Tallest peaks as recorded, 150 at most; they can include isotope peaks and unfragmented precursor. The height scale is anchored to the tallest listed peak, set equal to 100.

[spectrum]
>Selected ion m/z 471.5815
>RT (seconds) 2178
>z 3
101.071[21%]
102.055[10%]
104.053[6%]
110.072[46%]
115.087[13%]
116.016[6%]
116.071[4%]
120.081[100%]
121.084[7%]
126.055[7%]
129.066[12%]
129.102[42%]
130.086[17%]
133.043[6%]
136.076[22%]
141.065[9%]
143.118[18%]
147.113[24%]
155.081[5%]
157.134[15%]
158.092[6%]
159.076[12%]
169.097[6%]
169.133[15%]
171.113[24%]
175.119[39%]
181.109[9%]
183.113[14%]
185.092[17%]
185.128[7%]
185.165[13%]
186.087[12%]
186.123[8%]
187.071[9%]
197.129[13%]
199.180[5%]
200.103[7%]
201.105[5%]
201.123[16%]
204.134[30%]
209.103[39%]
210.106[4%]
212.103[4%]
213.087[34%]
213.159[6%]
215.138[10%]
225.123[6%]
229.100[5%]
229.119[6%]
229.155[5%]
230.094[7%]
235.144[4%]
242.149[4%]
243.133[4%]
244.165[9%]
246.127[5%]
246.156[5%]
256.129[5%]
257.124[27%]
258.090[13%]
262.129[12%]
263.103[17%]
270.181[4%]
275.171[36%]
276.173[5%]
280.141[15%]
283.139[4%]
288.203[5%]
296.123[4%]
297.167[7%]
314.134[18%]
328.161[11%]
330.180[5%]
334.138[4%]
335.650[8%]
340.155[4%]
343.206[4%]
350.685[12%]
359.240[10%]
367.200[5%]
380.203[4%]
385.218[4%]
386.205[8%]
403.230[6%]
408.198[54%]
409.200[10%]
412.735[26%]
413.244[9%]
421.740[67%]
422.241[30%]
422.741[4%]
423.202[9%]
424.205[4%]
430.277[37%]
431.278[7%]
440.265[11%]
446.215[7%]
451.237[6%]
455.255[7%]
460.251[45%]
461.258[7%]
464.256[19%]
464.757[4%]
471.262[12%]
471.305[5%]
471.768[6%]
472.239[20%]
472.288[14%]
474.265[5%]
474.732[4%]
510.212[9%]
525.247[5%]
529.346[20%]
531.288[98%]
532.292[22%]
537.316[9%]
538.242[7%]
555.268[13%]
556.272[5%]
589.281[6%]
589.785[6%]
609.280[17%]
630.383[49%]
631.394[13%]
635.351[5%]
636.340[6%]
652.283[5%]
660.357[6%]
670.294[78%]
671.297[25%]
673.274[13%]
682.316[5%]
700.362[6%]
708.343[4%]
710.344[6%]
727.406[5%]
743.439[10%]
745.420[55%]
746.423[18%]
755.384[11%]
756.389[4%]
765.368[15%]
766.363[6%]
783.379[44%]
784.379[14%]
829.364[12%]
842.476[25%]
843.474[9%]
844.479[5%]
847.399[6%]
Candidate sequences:
1) HAAQFDLVAGQAGK (99%)
PTMs: none
Elemental formula: C62H97N19O19
Bonds covered: 12 of 13
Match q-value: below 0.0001
Taxon: Myxococcus xanthus
Observed mass: 1411.723 Da
Fragment assignments:
101.071,immonium Q
110.072,immonium H
120.081,immonium F
121.084,immonium F isotope
129.102,y1-18
130.086,y1-17
147.113,y1
181.109,a2
186.123,y2-18
204.134,y2
209.103,b2
210.106,b2 isotope
257.124,internal AGQ
262.129,b3-18
275.171,y3
276.173,y3 isotope
280.141,b3
328.161,internal AGQA
335.650,b6^2
380.203,a4
385.218,y4-18
386.205,y4-17
403.230,y4
408.198,b4
409.200,b4 isotope
460.251,y5
461.258,y5 isotope
531.288,y6
532.292,y6 isotope
538.242,b5-17
555.268,b5
556.272,b5 isotope
652.283,b6-18
670.294,b6
671.297,b6 isotope
743.439,y8
755.384,a7
756.389,a7 isotope
765.368,b7-18
783.379,b7
784.379,b7 isotope

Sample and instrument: The sample is from Myxococcus xanthus DK 1622. Recorded for this sample: strain: DK1622 derivative. The protease used was trypsin. The mass spectrometer was Q Exactive.